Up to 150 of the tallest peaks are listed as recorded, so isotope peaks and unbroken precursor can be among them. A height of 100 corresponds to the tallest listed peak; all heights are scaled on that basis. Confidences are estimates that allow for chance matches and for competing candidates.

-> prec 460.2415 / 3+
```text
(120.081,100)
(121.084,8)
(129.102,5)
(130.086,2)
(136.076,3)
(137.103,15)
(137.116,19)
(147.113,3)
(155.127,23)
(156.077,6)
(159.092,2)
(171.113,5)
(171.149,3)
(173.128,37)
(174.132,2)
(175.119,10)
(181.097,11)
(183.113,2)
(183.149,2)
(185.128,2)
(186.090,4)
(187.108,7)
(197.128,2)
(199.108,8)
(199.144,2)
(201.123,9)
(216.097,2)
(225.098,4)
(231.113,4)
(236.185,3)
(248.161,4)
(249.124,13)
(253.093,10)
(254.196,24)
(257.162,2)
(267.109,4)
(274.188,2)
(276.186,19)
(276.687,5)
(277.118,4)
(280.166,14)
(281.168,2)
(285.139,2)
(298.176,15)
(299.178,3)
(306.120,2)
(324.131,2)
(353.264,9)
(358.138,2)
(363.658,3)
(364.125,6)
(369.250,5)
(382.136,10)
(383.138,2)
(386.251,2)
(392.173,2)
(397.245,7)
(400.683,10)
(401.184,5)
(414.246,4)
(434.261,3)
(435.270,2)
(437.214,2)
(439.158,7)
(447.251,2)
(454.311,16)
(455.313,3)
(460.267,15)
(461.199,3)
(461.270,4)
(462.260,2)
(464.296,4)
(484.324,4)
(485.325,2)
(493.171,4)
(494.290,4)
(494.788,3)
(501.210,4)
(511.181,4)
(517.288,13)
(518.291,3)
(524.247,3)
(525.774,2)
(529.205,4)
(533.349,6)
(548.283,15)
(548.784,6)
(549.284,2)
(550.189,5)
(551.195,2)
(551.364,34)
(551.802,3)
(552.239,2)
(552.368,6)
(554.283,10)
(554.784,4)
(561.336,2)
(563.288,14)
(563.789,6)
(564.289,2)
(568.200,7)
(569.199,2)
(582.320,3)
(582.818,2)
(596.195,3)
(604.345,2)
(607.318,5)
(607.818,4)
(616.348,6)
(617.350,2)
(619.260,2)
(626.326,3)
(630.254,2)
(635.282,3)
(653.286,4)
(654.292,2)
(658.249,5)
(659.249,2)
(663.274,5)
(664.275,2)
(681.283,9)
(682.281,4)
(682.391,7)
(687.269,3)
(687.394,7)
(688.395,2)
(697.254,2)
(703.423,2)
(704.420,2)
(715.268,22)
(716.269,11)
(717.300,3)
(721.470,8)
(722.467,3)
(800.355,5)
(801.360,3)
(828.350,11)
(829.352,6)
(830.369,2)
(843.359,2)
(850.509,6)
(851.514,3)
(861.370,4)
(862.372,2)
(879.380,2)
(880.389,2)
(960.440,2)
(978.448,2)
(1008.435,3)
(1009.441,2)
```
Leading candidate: FEDHEGLPTVVK[Label:13C(6)15N(2)] (0.99)
Mods: a heavy SILAC label on K12; Chemical formula: C56[13C]6H95N13[15N]2O20; Mass error: +0.5 ppm; Intensity explained: 63%; Bond coverage: 10 of 11; Residues whose order the peaks leave open: F1-E2
Assignments: imm F at 120.081, imm F M+1 at 121.084, y1-H2O at 137.116, y1 at 155.127, internal GL at 171.113, internal VV-CO at 171.149, internal TV-CO at 173.128, internal TV-CO M+1 at 174.132, internal PT-H2O at 181.097, internal TV-H2O at 183.113, internal PT at 199.108, internal VV at 199.144, internal TV at 201.123, internal DH-CO at 225.098, y2-H2O at 236.185, a2 at 249.124, internal DH at 253.093, y2 at 254.196, internal HE at 267.109, y5++ at 276.186, y5++ M+1 at 276.687, b2 at 277.118, internal PTV-H2O at 280.166, internal PTV-H2O M+1 at 281.168, internal PTV at 298.176, internal PTV M+1 at 299.178, internal HEG-H2O at 306.120, internal HEG at 324.131, y3 at 353.264, b6++ at 358.138, internal EDH-H2O at 364.125, internal EDH at 382.136, internal EDH M+1 at 383.138, internal PTVV at 397.245, internal HEGL at 437.214, internal DHEG at 439.158, y4 at 454.311, y4 M+1 at 455.313, y9++ at 494.290, y9++ M+1 at 494.788, a4 at 501.210, internal EDHE at 511.181, b4 at 529.205, y5-H2O at 533.349, y5 at 551.364, y10++ at 551.802, y5 M+1 at 552.368, y11-H2O++ at 607.318, y11-H2O++ M+1 at 607.818, a5 at 630.254, b5 at 658.249, b5 M+1 at 659.249, a6 at 687.269, b6-H2O at 697.254, b6 at 715.268, b6 M+1 at 716.269, y7 at 721.470, y7 M+1 at 722.467, a7 at 800.355, a7 M+1 at 801.360, b7 at 828.350, b7 M+1 at 829.352, b7 M+2 at 830.369, y8 at 850.509, y8 M+1 at 851.514, b9-H2O at 1008.435, b9-H2O M+1 at 1009.441

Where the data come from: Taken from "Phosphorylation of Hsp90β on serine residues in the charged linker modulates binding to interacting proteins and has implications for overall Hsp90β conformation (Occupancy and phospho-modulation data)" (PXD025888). The sample derives from Homo sapiens. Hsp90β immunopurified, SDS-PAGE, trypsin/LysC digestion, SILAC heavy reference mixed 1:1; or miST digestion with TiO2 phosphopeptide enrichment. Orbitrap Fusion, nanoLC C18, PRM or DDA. Acquisition was done on Orbitrap Fusion.